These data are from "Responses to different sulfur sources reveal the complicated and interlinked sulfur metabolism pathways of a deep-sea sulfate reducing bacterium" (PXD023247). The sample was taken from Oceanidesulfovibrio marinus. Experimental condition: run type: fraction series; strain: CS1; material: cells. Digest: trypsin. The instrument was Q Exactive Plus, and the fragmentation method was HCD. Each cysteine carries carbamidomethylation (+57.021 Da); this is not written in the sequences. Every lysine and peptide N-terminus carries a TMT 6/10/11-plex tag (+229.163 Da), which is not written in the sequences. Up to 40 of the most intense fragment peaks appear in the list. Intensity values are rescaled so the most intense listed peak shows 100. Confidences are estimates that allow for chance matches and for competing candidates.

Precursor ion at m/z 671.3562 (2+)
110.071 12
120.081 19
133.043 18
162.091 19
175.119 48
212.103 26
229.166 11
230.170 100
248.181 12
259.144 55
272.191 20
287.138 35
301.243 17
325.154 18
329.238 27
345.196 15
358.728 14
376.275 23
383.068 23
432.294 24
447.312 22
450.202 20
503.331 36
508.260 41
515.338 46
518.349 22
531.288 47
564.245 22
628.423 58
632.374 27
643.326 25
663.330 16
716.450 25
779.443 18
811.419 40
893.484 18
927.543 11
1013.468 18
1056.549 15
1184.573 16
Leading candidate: VYGFDVQER
Reliability: 0.90
Precursor mass error: +3.8 ppm; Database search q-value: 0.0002; Observed mass: 1340.698 Da
Matched peaks: 120.081 (imm. F), 175.119 (y1), 230.170 (cleaved tag), 287.138 (y2-NH3), 301.243 (a1), 329.238 (b1), 531.288 (y4), 811.419 (b5), 1013.468 (y8)